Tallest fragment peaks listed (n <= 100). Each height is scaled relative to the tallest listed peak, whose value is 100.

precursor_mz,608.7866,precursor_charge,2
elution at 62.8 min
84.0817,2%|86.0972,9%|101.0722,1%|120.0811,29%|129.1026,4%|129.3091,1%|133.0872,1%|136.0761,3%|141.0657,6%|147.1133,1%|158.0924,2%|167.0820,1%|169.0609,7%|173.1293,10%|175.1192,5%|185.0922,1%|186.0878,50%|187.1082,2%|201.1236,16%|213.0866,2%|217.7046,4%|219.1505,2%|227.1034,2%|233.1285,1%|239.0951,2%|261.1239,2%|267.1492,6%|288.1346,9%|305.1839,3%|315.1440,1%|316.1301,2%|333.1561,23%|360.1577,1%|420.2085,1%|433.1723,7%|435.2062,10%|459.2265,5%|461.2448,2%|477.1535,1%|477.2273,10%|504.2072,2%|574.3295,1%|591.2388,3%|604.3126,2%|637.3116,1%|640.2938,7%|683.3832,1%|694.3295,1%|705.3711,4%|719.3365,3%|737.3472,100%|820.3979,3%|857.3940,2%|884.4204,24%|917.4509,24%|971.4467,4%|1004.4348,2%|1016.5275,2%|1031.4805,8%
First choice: ANFFPYGDASK, probability 99%
Elemental formula: C57H77N13O17; Theoretical neutral mass: 1215.5560 Da; Order not fixed by the main ion series: A1-N2, A9-S10
Assigned peaks: 147.1133 -> y1, 305.1839 -> y3, 420.2085 -> y4, 477.2273 -> y5, 640.2938 -> y6, 737.3472 -> y7, 884.4204 -> y8, 1031.4805 -> y9, 186.0878 -> b2, 333.1561 -> b3, 129.1026 -> y1-H2O, 459.2265 -> y5-H2O, 719.3365 -> y7-H2O, 169.0609 -> b2-NH3, 315.1440 -> b3-H2O, 316.1301 -> b3-NH3, 158.0924 -> a2, 233.1285 -> int(PY-CO), 261.1239 -> int(PY), 433.1723 -> int(PYGD), 504.2072 -> int(PYGDA), 591.2388 -> int(PYGDAS), 84.0817 -> imm(K-NH3), 120.0811 -> imm(F), 136.0761 -> imm(Y)

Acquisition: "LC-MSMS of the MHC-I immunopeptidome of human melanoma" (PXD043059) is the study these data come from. The sample was sourced from Homo sapiens. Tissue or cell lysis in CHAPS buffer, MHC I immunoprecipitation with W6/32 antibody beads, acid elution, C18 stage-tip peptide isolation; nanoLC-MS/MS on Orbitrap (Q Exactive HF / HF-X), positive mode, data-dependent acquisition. Sample preparation did not include digestion with a protease.